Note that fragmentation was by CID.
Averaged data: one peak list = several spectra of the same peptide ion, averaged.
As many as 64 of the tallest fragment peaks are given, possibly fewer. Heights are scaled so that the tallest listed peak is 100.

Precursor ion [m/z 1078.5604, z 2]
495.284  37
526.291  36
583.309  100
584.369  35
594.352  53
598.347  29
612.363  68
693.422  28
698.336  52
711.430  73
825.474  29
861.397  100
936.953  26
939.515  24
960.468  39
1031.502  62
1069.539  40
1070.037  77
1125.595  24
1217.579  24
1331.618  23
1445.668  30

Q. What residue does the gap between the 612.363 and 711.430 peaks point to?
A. A difference of 99.067 is observed; it matches valine (V), residue mass 99.068.

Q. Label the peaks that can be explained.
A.
526.291	y6
583.309	y7
698.336	y8
861.397	y9
960.468	y10
1031.502	y11
1217.579	y12
1331.618	y13
1445.668	y14
936.953	y19(2+)
612.363	b7
711.430	b8
825.474	b9
939.515	b10
1125.595	b11
495.284	b6-H2O
594.352	b7-H2O
693.422	b8-H2O
584.369	a7
1069.539	prec-H2O(2+)
1070.037	prec-NH3(2+)

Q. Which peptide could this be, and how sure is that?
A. IGIGATVVNNWAVYDGPGPGAK
Match probability: 0.99
Not ruled out: none found

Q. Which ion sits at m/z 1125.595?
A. m/z 1125.595 is labelled b11, which refers to the first 11 residues (IGIGATVVNNW), charge 1+.